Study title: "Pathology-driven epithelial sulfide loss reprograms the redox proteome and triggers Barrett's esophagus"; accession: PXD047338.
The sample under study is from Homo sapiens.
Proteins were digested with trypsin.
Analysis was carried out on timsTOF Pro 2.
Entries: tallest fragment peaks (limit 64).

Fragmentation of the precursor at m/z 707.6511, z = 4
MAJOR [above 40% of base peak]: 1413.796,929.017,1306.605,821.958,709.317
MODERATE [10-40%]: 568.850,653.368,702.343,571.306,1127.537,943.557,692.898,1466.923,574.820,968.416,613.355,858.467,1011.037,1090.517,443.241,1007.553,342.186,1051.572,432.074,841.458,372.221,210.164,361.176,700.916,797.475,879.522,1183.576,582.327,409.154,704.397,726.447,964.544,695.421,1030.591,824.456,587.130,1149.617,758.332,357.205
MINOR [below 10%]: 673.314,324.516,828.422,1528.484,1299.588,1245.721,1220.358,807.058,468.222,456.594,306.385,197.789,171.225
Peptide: EIKEVIELPVKHPELFEALGIAQPK (prob. 60%)
Fragment assignments: y3 at 372.221; y6 at 613.355; y7 at 726.447; y8 at 797.475; b7 at 841.458; y17-NH3++ at 929.017; b17-NH3++ at 1007.553; b18++ at 1051.572